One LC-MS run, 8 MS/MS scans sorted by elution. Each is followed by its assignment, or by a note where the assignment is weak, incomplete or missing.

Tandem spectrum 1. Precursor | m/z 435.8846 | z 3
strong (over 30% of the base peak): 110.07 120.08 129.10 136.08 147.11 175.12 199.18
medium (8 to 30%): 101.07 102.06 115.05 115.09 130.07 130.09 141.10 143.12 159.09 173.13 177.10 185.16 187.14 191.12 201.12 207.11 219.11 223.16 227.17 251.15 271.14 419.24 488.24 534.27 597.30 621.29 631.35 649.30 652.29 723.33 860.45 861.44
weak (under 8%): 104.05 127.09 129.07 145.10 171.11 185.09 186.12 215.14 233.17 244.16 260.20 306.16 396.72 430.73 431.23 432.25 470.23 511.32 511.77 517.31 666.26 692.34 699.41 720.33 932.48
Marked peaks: 175.12 -> y1, 306.16 -> y2, 419.24 -> y3, 534.27 -> y4, 649.30 -> y5, 720.33 -> y6, 488.24 -> b4, 470.23 -> b4-H2O, 104.05 -> imm M
Proposed peptide: K[GG]SASPADDLMR picked at isotope +1 (90%)
Order not shown by the fragments: K1-S4

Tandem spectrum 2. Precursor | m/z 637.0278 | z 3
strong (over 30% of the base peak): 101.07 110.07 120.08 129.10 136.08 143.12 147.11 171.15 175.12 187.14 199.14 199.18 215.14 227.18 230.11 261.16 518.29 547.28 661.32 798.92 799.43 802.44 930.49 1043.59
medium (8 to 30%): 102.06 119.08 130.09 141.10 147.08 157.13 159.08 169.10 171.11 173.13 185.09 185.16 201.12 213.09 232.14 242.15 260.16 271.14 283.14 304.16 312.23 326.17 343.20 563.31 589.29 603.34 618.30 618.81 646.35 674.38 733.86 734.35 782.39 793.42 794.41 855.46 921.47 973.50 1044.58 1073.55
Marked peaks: 175.12 -> y1, 547.28 -> y5, 661.32 -> y6, 798.92 -> y14(2+), 855.46 -> y15(2+), 199.14 -> b2, 312.23 -> b3, 171.15 -> a2, 101.07 -> imm Q
Proposed peptide: VVLPANQLK[GG]AVNPSTSR picked at isotope +1 (80%); TQIKAIQERHENSLLK picked at isotope +1 (5%)

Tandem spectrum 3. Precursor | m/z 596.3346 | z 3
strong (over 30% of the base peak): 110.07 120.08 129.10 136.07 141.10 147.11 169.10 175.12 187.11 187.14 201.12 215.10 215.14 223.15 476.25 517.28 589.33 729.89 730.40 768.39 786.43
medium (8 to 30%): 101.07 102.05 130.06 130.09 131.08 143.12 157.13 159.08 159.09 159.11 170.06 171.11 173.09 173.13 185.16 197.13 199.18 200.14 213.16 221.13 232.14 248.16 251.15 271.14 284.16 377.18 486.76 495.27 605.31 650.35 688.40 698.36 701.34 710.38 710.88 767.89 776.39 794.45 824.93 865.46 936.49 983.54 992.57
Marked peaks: 175.12 -> y1, 377.18 -> y3, 476.25 -> y4, 589.33 -> y5, 688.40 -> y6, 729.89 -> y12(2+), 786.43 -> y13(2+), 215.10 -> b2, 710.38 -> b7-NH3, 187.11 -> a2, 102.05 -> imm E, 730.40 -> y12(2+)+i
Proposed peptide: DVLGDKVEK[GG]VIVSDR picked at isotope +1 (75%); DVLGDK[GG]VEKVIVSDR picked at isotope +1 (15%)

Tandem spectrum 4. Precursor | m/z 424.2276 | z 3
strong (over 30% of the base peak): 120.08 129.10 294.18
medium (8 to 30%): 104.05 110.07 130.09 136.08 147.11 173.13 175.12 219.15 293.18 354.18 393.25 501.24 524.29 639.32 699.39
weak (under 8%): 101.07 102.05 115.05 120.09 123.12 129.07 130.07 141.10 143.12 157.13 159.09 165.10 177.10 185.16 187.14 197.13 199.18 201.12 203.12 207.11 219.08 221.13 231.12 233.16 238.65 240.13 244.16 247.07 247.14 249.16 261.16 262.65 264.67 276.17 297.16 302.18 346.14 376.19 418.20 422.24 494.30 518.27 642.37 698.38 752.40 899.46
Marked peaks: 147.11 -> y1, 294.18 -> y2, 393.25 -> y3, 197.13 -> y3(2+), 524.29 -> y4, 262.65 -> y4(2+), 639.32 -> y5, 752.40 -> y6, 899.46 -> y7, 518.27 -> b3, 129.10 -> y1-H2O, 130.09 -> y1-NH3, 276.17 -> y2-H2O, 354.18 -> b2-NH3, 177.10 -> b2-H2O(2+), 501.24 -> b3-NH3, 101.07 -> a1, 203.12 -> int. MV-CO, 219.08 -> int. DM-CO, 219.15 -> int. VF-CO, 231.12 -> int. MV, 233.16 -> int. FI-CO, 247.07 -> int. DM, 247.14 -> int. VF, 261.16 -> int. FI, 346.14 -> int. DMV, 376.19 -> int. FID, 104.05 -> imm M, 120.08 -> imm F
Proposed peptide: QK[GG]FIDMVFK picked at isotope +1 (99%)
Order not shown by the fragments: Q1-K2

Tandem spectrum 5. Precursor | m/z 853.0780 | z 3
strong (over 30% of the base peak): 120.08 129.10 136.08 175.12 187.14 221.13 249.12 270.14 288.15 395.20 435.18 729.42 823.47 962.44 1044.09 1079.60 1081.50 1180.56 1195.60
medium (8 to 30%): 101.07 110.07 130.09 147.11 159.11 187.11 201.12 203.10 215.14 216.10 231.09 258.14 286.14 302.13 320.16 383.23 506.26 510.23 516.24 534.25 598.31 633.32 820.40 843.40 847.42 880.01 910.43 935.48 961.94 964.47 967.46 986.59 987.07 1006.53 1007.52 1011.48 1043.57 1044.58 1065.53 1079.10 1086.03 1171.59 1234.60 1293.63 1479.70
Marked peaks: 175.12 -> y1, 935.48 -> y8, 1195.60 -> y10, 598.31 -> y10(2+), 231.09 -> b2, 302.13 -> b3, 203.10 -> a2, 847.42 -> precursor-NH3(3+), 101.07 -> imm Q, 120.08 -> imm F, 136.08 -> imm Y
Proposed peptide: TEAADAK[GG]STPFQ[Deamidated]PYSEVFGIQR (25%); TEAADAK[GG]STPFQPYSEVFGIQR picked at isotope +1 (5%)

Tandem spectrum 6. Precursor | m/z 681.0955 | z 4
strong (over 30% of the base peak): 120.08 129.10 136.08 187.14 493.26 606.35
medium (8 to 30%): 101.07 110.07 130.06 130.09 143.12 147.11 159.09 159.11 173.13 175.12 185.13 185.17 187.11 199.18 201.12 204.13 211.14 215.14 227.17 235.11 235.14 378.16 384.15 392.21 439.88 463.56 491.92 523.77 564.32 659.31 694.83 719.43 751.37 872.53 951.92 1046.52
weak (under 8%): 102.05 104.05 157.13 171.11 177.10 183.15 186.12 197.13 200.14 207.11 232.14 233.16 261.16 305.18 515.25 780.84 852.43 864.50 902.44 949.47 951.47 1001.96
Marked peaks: 147.11 -> y1, 204.13 -> y2, 305.18 -> y3, 392.21 -> y4, 493.26 -> y5, 606.35 -> y6, 719.43 -> y7, 378.16 -> b3, 951.92 -> b16(2+), 129.10 -> y1-H2O, 130.09 -> y1-NH3, 186.12 -> y2-H2O, 187.11 -> y2-NH3, 949.47 -> b7-H2O, 235.14 -> a2, 102.05 -> imm E, 110.07 -> imm H, 120.08 -> imm F, 136.08 -> imm Y
Proposed peptide: VYDVTK[GG]FLDDHPGGDEVILTSTGK picked at isotope +1 (90%)
Species: Arabidopsis thaliana | Order not shown by the fragments: V1-D3, V4-E16

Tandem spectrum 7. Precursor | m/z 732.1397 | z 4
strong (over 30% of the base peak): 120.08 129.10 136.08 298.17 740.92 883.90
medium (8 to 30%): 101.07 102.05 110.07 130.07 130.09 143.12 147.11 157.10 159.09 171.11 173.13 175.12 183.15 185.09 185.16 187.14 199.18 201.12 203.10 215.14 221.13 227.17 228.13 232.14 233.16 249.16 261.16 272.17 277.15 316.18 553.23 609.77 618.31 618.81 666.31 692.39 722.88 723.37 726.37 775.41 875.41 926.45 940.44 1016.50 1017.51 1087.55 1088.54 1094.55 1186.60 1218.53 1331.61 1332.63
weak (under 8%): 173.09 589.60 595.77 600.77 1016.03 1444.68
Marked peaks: 147.11 -> y1, 775.41 -> y7, 692.39 -> y12(2+), 740.92 -> y13(2+), 185.09 -> b2, 553.23 -> b9(2+), 1218.53 -> b10, 609.77 -> b10(2+), 1331.61 -> b11, 666.31 -> b11(2+), 1444.68 -> b12, 129.10 -> y1-H2O, 130.09 -> y1-NH3, 600.77 -> b10-H2O(2+), 157.10 -> a2, 101.07 -> imm Q, 102.05 -> imm E, 110.07 -> imm H, 120.08 -> imm F, 136.08 -> imm Y
Proposed peptide: SPYQEHTDFLLIPPGVK[GG]ISEVVVDK picked at isotope +1 (90%)
Order not shown by the fragments: S1-P2, Y3-F9, P14-I18, S19-D24

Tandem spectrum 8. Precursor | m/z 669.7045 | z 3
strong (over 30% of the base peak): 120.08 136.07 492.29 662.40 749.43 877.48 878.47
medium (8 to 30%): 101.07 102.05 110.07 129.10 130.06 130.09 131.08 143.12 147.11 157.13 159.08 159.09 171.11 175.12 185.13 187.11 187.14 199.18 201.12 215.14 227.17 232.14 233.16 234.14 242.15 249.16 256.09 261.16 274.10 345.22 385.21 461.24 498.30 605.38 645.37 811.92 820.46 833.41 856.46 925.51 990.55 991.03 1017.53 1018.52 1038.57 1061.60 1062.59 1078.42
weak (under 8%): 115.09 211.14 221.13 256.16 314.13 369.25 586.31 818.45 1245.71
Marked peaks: 175.12 -> y1, 232.14 -> y2, 345.22 -> y3, 492.29 -> y4, 605.38 -> y5, 662.40 -> y6, 749.43 -> y7, 820.46 -> y8, 877.48 -> y9, 990.55 -> y10, 1061.60 -> y11, 1245.71 -> y13, 159.08 -> b2, 274.10 -> b3, 833.41 -> b7, 1017.53 -> b9, 645.37 -> y6-NH3, 256.09 -> b3-H2O, 131.08 -> a2, 143.12 -> int. LG-CO, 157.13 -> int. AL-CO, 171.11 -> int. LG, 185.13 -> int. AL, 233.16 -> int. IF-CO, 242.15 -> int. ALG, 256.16 -> int. ALA, 261.16 -> int. IF, 369.25 -> int. ALAL, 461.24 -> int. FK[GG]A, 498.30 -> int. K[GG]ALA, 120.08 -> imm F
Proposed peptide: GTDVFK[GG]ALALGASGIFIGR (99%)
Order not shown by the fragments: G1-T2, V4-K6

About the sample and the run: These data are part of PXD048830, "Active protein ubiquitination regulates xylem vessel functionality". Material from Arabidopsis thaliana was analysed. Arabidopsis seedlings carrying inducible VND7-VP16-GR, vector control, and seiv6 or seiv9 suppressor mutants were treated with dexamethasone or DMSO for 6 h. Ubiquitinated peptides were enriched and profiled to see how VND7 induction changes ubiquitination and how seiv mutations disturb it. Sample conditions: material: seedling; treatment: dexamethasone (DEX); dose: 10 uM; time: 6 h; medium: Murashige and Skoog medium; extract: ubiquitin remnant (K-ε-GG) peptide immunoprecipitation. Protease: trypsin. Fragmentation: HCD; instrument: Q Exactive Plus.